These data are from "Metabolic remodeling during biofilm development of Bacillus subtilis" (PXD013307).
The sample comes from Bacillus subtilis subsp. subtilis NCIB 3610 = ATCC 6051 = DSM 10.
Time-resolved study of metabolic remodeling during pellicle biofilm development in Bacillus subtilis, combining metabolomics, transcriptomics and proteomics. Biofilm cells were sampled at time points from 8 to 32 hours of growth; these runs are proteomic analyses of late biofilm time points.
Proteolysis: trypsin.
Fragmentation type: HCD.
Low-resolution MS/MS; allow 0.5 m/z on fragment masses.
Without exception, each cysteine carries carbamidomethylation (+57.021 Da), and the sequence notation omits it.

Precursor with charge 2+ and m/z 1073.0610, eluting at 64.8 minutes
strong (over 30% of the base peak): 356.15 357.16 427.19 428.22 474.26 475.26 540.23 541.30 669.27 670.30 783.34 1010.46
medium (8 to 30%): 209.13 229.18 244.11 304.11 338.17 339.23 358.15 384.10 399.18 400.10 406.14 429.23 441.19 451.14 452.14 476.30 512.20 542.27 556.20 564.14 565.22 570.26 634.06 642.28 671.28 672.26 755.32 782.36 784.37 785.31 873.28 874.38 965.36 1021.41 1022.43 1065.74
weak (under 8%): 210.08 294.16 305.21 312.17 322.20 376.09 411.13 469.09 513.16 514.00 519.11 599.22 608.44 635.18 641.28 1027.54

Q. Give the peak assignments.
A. 304.11 y2+, 474.26 y4+, 873.28 y8+, 634.06 y11++, 356.15 b3+, 427.19 b4+, 540.23 b5+, 669.27 b6+, 782.36 b7+, 338.17 b3-H2O+, 512.20 a5+, 641.28 a6+, 399.18 a4+ or y3-H2O+

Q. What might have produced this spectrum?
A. AFHALELPFVFGNLDGLER - 99%

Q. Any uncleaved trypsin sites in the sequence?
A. No missed cleavages.